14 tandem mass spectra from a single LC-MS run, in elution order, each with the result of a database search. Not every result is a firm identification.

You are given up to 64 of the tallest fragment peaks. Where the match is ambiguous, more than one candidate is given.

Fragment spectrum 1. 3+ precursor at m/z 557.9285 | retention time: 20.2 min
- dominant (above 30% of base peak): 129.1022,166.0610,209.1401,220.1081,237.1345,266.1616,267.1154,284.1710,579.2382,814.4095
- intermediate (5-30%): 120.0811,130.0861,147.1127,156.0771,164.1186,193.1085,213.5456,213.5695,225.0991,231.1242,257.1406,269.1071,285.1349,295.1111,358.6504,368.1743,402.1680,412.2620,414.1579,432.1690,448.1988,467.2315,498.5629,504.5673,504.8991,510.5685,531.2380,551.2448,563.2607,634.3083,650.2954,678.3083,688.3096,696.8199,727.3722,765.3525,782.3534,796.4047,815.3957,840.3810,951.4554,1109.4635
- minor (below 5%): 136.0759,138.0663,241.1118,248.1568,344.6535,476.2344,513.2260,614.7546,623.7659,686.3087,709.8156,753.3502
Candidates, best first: no confident match

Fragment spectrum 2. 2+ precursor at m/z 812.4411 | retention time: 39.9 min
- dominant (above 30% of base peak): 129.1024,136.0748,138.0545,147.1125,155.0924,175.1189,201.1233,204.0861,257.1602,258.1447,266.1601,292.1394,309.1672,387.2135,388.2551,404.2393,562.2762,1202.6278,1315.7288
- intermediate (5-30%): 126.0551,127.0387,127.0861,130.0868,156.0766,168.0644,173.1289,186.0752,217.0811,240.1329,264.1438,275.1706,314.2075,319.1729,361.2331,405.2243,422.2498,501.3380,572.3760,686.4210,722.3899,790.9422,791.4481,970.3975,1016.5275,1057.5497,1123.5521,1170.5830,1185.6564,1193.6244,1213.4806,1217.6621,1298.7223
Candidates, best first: {"HK(+43.01)ISVNSENALLQK": 0.80, "(+43.01)-HKISVNSENALLQK": 0.05}
Organism: Dreissena polymorpha
Peak annotations, assuming the first: b2+ (309.17), y1-H2O+ (129.10), y11+ (1202.63), b2-NH3+ (292.14), y12+ (1315.73), int(IS) (201.12), y2-NH3+ (258.14), b10++ (562.28), y3+ (388.26), b3-H2O+ (404.24), y2-H2O+ (257.16), y1+ (147.11), y2+ (275.17), b3+ (422.25), b10+ (1123.55), y9+ (1016.53), int(SE) (217.08), int(IS-CO) (173.13), y4+ (501.34), y6+ (686.42), b6+ (722.39), y5+ (572.38), y1-NH3+ (130.09), b7++ (405.22)

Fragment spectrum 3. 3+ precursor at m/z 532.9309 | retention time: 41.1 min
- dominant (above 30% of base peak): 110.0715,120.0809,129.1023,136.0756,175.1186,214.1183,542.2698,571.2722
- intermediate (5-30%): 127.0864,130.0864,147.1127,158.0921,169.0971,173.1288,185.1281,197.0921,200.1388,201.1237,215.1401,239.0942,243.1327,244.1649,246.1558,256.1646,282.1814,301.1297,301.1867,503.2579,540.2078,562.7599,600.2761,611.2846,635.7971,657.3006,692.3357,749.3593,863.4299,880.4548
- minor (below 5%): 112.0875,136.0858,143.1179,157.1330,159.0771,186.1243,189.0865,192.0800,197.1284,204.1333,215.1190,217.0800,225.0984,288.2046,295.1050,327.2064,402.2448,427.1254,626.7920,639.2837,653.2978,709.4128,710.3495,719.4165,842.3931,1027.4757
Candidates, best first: {"VNIEPGSSRN(+0.98)GFYR": 0.98}
Formula: C69H105N21O23; Backbone bonds with an ion: 8 of 13; Organism: Dreissena polymorpha
Peak annotations: y10++ (571.27), b2+ (214.12), y4+ (542.27), immonium F (120.08), y1+ (175.12), immonium Y (136.08), y12++ (692.34), y10-NH3++ (562.76), int(PGSSRN(+0.98)) (600.28), y13++ (749.36), y11++ (635.80), y5+ (657.30), b2-NH3+ (197.09), y3++ (243.13), y1-NH3+ (158.09), y11-H2O++ (626.79), a2+ (186.12), b3+ (327.21), y9-NH3+ (1027.48), immonium R-NH3 (112.09), b2+ isotope (215.12)

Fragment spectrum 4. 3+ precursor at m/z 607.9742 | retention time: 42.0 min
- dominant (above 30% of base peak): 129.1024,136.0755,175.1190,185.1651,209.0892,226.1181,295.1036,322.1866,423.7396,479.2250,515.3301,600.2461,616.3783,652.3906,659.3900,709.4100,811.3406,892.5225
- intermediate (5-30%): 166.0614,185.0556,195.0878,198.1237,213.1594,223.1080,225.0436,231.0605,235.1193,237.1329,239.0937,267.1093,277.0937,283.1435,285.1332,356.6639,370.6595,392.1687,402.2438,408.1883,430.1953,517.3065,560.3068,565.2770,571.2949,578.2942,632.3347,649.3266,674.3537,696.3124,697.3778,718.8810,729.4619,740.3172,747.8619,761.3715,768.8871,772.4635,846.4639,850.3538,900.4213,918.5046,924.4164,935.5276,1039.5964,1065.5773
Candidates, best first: {"NKAEC(+57.02)HFYIVVK(+43.01)DR": 0.20, "NK(+43.01)AEC(+57.02)HFYIVVKDR": 0.10}
Peak annotations, assuming the first: y1+ (175.12), immonium Y (136.08), b2-NH3+ (226.12), y5+ (659.39), y4+ (560.31), y6+ (772.46), b6+ (740.32), y7+ (935.53), b6++ (370.66), y7-NH3+ (918.50), y8-NH3+ (1065.58)

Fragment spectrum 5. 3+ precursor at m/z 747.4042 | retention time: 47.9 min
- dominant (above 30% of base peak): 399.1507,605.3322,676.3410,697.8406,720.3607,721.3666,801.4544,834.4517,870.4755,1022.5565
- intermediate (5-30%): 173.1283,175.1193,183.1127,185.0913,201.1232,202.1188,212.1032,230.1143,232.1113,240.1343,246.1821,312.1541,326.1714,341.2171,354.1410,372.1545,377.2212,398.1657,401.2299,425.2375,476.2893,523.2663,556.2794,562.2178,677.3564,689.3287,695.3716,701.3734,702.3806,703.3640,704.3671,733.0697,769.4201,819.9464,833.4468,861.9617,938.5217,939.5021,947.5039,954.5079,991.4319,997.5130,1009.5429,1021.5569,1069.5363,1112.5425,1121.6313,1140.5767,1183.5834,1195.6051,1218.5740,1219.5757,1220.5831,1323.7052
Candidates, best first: {"ISEK(+43.01)TTTIKDAAHPVEVMVK": 0.90}
Formula: C97H166N26O32S; Backbone bonds with an ion: 13 of 19; Organism: Dreissena polymorpha
Peak annotations: y7+ (801.45), y5+ (605.33), y16++ (870.48), y2+ (246.18), a2+ (173.13), b6+ (703.36), y15++ (819.95), int(PVEVM) (556.28), y8+ (938.52), y3+ (377.22), y11+ (1195.61), b2+ (201.12), y7++ (401.23), y16-NH3++ (861.96), int(PVE) (326.17), b3-H2O+ (312.15), int(PVEV) (425.24), y4+ (476.29), y12+ (1323.71), b2-H2O+ (183.11), y14++ (769.42), y17-NH3++ (947.50), y9+ (1009.54)

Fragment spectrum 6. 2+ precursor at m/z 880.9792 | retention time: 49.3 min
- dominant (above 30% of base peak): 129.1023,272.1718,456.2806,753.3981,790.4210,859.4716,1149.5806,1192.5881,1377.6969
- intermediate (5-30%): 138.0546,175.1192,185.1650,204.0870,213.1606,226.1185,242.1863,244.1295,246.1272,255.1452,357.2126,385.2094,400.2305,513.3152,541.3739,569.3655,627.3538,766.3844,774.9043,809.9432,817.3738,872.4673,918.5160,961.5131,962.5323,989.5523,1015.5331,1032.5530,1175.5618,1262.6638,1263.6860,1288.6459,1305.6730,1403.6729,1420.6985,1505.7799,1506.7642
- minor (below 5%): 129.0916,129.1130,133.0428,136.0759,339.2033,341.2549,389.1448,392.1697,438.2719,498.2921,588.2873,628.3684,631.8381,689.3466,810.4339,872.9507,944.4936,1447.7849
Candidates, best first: {"VLKDIC(+57.02)AK(+43.01)YNLQPR": 0.90}
Formula: C77H129N23O22S; Backbone bonds with an ion: 12 of 13; Organism: Dreissena polymorpha
Peak annotations: b4+ (456.28), y9+ (1192.59), y6+ (790.42), y2+ (272.17), a2+ (185.17), y5+ (627.35), y9-NH3+ (1175.56), y11+ (1420.70), int(LKD) (357.21), y11-NH3+ (1403.67), y1+ (175.12), b5+ (569.37), int(LK) (242.19), y8+ (1032.55), y10+ (1305.67), int(KD) (244.13), y3+ (400.23), b2+ (213.16), int(QP) (226.12), y10-NH3+ (1288.65), y2-NH3+ (255.15), y7+ (961.51), y8-NH3+ (1015.53), p-NH3++ (872.47), y12++ (774.90), y4+ (513.32), a5+ (541.37), y12-NH3++ (766.38), y9-NH3++ (588.29), b4-H2O+ (438.27), immonium Y (136.08), y7-NH3+ (944.49), b3+ (341.25), immonium R (129.11), immonium C(cam) (133.04), int(LQP) (339.20)

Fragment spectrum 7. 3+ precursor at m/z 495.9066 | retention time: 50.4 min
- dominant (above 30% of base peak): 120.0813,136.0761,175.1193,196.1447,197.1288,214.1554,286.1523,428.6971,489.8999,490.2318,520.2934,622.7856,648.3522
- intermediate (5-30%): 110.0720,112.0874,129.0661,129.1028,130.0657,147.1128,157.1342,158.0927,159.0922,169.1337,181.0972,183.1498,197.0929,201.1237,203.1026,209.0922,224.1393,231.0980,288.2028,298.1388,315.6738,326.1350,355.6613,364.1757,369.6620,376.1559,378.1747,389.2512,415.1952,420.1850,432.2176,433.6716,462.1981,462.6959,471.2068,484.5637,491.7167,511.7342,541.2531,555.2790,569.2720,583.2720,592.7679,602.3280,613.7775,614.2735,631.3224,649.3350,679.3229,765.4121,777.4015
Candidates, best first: {"QLYVVNEGIQER plus a calcium ion in place of two protons (+37.947 Da), site not determined": 0.90}
Organism: Dreissena polymorpha
Peak annotations: y1+ (175.12), immonium Y (136.08), p-NH3+++ (490.23), y10++ (622.79), y2-H2O+ (286.15), a2+ (214.16), p-H2O+++ (489.90), y5+ (602.33), y3+ (432.22), y8++ (491.72), y9++ (541.25), y10-NH3++ (614.27), y10-H2O++ (613.78), y1-NH3+ (158.09), y11++ (679.32), y7-NH3++ (433.67), immonium R-NH3 (112.09), y6-H2O++ (376.16), y3-NH3+ (415.20), b2-H2O+ (224.14)

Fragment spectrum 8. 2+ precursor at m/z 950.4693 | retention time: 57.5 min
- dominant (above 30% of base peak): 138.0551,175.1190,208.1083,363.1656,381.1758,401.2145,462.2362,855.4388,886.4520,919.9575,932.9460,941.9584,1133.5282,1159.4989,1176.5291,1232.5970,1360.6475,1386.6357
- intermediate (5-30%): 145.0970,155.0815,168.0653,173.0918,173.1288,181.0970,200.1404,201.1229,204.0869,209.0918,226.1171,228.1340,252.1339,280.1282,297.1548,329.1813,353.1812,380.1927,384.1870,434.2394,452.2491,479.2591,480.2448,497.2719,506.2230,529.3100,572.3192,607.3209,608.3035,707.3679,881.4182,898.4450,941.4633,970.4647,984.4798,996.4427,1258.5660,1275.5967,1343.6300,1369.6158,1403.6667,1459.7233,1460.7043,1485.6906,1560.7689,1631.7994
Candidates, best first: {"QPATVQVYDYYK(+43.01)PER": 0.60}
Peak annotations: y3+ (401.21), b2-H2O+ (208.11), y14++ (886.45), b4-NH3+ (381.18), p-NH3++ (941.96), y10-NH3+ (1386.64), y1+ (175.12), y8+ (1176.53), y8-NH3+ (1159.50), b5-NH3+ (480.24), y6+ (898.45), int(AT-CO) (145.10), p-H2O++ (941.46), b9-H2O+ (984.48), y9+ (1275.60), int(AT-H2O) (155.08), y6-NH3+ (881.42), y10+ (1403.67), b7-NH3+ (707.37), y9-NH3+ (1258.57), b2-NH3+ (209.09), b4-H2O+ (380.19), b3-NH3+ (280.13), int(AT) (173.09), b5-H2O+ (479.26), b6-H2O+ (607.32), y4+ (572.32), y3-NH3+ (384.19), y7-NH3+ (996.44), b6-NH3+ (608.30), y11-NH3+ (1485.69), b3+ (297.15), int(VQ) (228.13), b2+ (226.12), int(TV-CO) (173.13), b5+ (497.27), int(QVYD) (506.22), int(TVQ) (329.18), int(VQ-CO) (200.14), int(TV) (201.12)

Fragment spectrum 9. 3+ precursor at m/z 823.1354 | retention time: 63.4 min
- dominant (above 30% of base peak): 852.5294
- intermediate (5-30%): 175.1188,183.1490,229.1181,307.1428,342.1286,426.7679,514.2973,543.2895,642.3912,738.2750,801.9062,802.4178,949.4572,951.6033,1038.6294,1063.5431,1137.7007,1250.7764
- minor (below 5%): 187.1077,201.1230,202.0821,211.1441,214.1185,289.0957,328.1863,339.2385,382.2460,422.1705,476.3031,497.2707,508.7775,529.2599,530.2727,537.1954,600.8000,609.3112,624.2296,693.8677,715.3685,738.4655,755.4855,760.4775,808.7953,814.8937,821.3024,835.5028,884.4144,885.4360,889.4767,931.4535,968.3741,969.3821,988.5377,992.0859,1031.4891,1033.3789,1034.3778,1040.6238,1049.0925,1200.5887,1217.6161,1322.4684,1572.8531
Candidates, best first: {"LDVNSYKEPK(+43.01)LVSVPLKPIER": 0.85}
Formula: C112H187N29O33; Backbone bonds with an ion: 12 of 20; Organism: Dreissena polymorpha
Peak annotations: y7+ (852.53), y9+ (1038.63), y7++ (426.77), y4+ (514.30), b8+ (949.46), y10+ (1137.70), b2+ (229.12), y8+ (951.60), y5+ (642.39), y1+ (175.12), int(PL-CO) (183.15), y11+ (1250.78), b10+ (1217.62), y7-NH3+ (835.50), b10-NH3+ (1200.59), int(NS) (202.08), a2+ (201.12), int(PLK) (339.24), int(PL) (211.14), int(VN) (214.12), b3+ (328.19), b8-H2O+ (931.45), b10++ (609.31), b10-NH3++ (600.80), y8++ (476.30), y4-NH3+ (497.27), b5+ (529.26), int(VS) (187.11), int(PK(+43.01)L) (382.25)

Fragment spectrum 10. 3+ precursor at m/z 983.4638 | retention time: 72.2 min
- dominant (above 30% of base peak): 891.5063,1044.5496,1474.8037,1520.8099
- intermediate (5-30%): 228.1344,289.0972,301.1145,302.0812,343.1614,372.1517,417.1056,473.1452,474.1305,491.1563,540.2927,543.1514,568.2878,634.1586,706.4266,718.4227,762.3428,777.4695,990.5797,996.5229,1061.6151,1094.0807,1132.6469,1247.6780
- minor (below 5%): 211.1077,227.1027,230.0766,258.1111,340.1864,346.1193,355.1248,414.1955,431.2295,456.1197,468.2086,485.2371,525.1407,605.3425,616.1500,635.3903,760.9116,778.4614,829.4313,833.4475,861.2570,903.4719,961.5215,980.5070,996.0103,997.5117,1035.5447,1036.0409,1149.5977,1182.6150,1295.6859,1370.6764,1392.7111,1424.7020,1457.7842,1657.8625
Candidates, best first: {"C(+39.99)GTDGC(+57.02)QVPSVFHPQLSVYDISSQRK": 0.70}
Peak annotations: y13+ (1520.81), y18++ (1044.55), int(PSVFH) (568.29), b5+ (474.13), y6+ (718.42), y19++ (1094.08), b6+ (634.16), b3+ (302.08), y8+ (996.52), b4+ (417.11), y18-NH3++ (1036.04), y10+ (1182.62), y14++ (829.43), y13++ (760.91), b5-H2O+ (456.12), y14+ (1657.86), int(PSVF) (431.23), int(GC(+57.02)Q) (346.12), y11+ (1295.69), y5+ (605.34), b6-H2O+ (616.15), y20-NH3++ (1149.60), y17++ (996.01), y7+ (833.45), y18-H2O++ (1035.54)

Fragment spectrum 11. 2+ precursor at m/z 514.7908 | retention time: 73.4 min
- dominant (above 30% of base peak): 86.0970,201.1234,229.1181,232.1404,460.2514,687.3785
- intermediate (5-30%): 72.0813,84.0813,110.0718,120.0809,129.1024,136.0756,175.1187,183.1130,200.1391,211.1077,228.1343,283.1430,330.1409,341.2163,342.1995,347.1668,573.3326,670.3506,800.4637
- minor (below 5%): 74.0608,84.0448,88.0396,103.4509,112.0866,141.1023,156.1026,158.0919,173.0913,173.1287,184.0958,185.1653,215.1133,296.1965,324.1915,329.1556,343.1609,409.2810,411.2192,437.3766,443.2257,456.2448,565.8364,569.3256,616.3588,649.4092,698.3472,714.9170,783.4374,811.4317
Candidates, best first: {"DIINILN(+0.98)GR": 0.99}
Formula: C44H77N13O15; Backbone bonds with an ion: 7 of 8; Organism: Dreissena polymorpha
Peak annotations: a2+ (201.12), immonium L/I (86.10), y2+ (232.14), b2+ (229.12), y6+ (687.38), y4+ (460.25), y3+ (347.17), int(IN) (228.13), y7+ (800.46), y1+ (175.12), y5+ (573.33), b3+ (342.20), int(IN-CO) (200.14), y6-NH3+ (670.35), y3-NH3+ (330.14), int(IIN) (341.22), b2-H2O+ (211.11), b4+ (456.24), y1-NH3+ (158.09), a1+ (88.04), y2-NH3+ (215.11), b3-H2O+ (324.19), y4-NH3+ (443.23), y7-NH3+ (783.44), immonium R-NH3 (112.09), y3-H2O+ (329.16), b5+ (569.33)

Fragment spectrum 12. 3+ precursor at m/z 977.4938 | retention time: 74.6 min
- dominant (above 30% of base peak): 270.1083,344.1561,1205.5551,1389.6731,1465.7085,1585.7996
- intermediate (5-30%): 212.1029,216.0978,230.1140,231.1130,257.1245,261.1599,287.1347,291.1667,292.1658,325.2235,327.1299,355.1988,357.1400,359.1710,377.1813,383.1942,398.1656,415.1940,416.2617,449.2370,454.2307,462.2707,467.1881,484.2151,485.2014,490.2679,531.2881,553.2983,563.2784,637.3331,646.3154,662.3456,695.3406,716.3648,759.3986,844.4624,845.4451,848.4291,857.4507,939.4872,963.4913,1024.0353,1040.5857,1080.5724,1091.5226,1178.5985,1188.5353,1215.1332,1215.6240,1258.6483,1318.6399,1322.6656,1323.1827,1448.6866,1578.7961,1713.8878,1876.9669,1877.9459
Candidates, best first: {"DK(+43.01)GASPGDIAVYKPVPNSQGFLDDLQR": 0.85}
Formula: C128H200N36O43; Backbone bonds with an ion: 15 of 26; Organism: Dreissena polymorpha
Peak annotations: y14+ (1585.80), y12+ (1389.67), b2-NH3+ (270.11), b3+ (344.16), b3-NH3+ (327.13), y4+ (531.29), y3+ (416.26), b2+ (287.13), int(PGDIA) (454.23), int(PGDIAV) (553.30), y8+ (963.49), y22++ (1215.13), y15+ (1713.89), y16+ (1876.97), int(YK) (292.17), y12++ (695.34), b4-NH3+ (398.17), b5-NH3+ (485.20), int(PGDI) (383.19), y15++ (857.45), b4+ (415.19), int(PN) (212.10), int(SPGD) (357.14), y6+ (759.40), b5-H2O+ (484.22), int(AVYK) (462.27), y18++ (1024.04), int(FL) (261.16), y23++ (1258.65), int(KPV) (325.22), y25++ (1322.67), y19++ (1080.57), y5+ (646.32), int(SQ) (216.10)

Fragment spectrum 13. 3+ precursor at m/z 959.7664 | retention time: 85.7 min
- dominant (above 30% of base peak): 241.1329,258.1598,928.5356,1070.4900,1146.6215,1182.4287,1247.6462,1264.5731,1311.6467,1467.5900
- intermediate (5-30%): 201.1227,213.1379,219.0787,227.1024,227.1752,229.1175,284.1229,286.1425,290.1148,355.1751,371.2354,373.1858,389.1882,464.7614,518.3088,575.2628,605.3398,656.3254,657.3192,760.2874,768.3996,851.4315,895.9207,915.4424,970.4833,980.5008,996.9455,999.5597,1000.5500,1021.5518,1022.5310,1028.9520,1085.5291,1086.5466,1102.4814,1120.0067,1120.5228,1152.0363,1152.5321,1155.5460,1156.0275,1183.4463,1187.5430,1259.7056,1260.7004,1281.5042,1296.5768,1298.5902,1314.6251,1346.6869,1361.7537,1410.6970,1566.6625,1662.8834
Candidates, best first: {"WVSMAVFSDGSYDVPEGLM(+15.99)YSFPVR and a sodium ion in place of a proton (+21.982 Da), position not fixed by the fragments": 0.90}
Peak annotations: a2+ (258.16), y23-CH4SO++ (1264.57), b13+ (1467.59), y11-CH4SO+ (1247.65), y19-CH4SO++ (1070.49), y11+ (1311.65), y23++ (1296.58), b3+ (373.19), y21-CH4SO++ (1155.55), y3+ (371.24), y19++ (1102.48), y11++ (656.33), y9-CH4SO+ (1021.55), y18-CH4SO++ (996.95), y6+ (768.40), y20++ isotope (1152.53), y5+ (605.34), b3-H2O+ (355.18), b5+ (575.26), int(SMA) (290.11), y7+ (915.44), y9+ (1085.53), y12+ (1410.70), y21++ (1187.54), int(PEG) (284.12), int(VSMA) (389.19), y4+ (518.31), y20++ (1152.04), b14+ (1566.66), y18++ (1028.95)

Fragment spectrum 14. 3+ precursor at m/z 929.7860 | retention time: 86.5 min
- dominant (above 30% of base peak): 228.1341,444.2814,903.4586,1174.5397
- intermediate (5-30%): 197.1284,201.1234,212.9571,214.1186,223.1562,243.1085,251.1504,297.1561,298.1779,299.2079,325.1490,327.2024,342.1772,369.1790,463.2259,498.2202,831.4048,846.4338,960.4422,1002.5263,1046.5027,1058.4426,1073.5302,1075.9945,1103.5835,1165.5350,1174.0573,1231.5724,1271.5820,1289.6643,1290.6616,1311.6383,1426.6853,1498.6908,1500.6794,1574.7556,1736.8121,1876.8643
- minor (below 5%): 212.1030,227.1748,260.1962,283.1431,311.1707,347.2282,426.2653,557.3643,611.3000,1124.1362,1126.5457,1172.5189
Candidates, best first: {"GAVVNPVGDEIYFDWTVGC(+57.02)ELPSLK plus a sodium ion in place of a proton (+21.982 Da), site not determined": 0.90}
Organism: Dreissena polymorpha
Peak annotations: y4+ (444.28), b3+ (228.13), y8+ (903.46), y20++ (1174.06), b14+ (1498.69), y10+ (1103.58), y9+ (1002.53), y18++ (1075.99), int(PV) (197.13), b10+ (960.44), y7+ (846.43), b11+ (1073.53), a4+ (299.21), int(VN) (214.12), b4+ (327.20), b9+ (831.40), int(TV) (201.12), y11+ isotope (1290.66), y11+ (1289.66), y20-NH3++ (1165.54), y22-H2O++ (1271.58), int(LPS) (298.18), int(NP) (212.10), y3+ (347.23), int(VNP) (311.17), y5+ (557.36), y2+ (260.20), y4-H2O+ (426.27)

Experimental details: Material from Dreissena polymorpha was analysed. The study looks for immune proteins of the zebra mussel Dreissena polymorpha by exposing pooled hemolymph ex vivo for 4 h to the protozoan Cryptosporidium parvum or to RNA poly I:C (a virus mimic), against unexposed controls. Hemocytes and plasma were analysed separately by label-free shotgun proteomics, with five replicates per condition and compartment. The digesting enzyme was trypsin. Spectra were acquired on Q Exactive HF.